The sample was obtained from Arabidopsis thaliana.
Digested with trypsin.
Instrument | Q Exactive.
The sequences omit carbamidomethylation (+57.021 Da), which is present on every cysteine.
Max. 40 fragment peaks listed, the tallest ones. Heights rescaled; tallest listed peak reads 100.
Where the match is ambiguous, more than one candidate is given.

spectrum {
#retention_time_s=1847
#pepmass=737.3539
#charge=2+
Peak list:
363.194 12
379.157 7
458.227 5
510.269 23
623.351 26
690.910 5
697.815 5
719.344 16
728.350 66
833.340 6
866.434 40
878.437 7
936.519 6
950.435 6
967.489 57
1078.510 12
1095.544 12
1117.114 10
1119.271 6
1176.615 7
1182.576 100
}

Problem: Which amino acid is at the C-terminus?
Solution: Arginine, written R.

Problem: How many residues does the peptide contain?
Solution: A total of 12 residues.

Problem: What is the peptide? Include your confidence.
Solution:
* QYSQTQDLFTSR (confidence 99%)

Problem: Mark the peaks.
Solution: y10 at 1182.576; precursor-18^2+ at 728.350; y8 at 967.489; y7 at 866.434; y5 at 623.351; y4 at 510.269; y3 at 363.194; y9-17 at 1078.510; y9 at 1095.544; b3 at 379.157; b7-18 at 833.340; int TQDL at 458.227

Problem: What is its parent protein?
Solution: Uncharacterized aarF domain-containing protein kinase At5g05200, chloroplastic (At5g05200, Q9ASX5), residues 46 to 57 (other genes whose proteins hold it: 2).

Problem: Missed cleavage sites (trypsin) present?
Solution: None were missed.